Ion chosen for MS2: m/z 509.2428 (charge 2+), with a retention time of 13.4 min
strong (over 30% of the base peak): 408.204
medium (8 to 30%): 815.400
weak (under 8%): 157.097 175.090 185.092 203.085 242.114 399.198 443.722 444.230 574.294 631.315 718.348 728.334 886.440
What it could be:
  MAPSGPGSSAR [confident, 99%]
PTMs: none
Molecular formula: C40H68N14O15S
Precursor mass error: +0.1 ppm
Intensity explained: 98%
Cleavages seen: 5 of 10
Assignments: 157.097 [int. PS-CO], 175.090 [a2], 185.092 [int. PS], 203.085 [b2], 242.114 [int. PSG], 399.198 [y9-H2O(2+)], 408.204 [y9(2+)], 443.722 [y10(2+)], 574.294 [y6], 631.315 [y7], 718.348 [y8], 815.400 [y9], 886.440 [y10]

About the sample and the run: The sample: run type: standard. Method used for fragmentation: HCD. Material: synthetic peptides.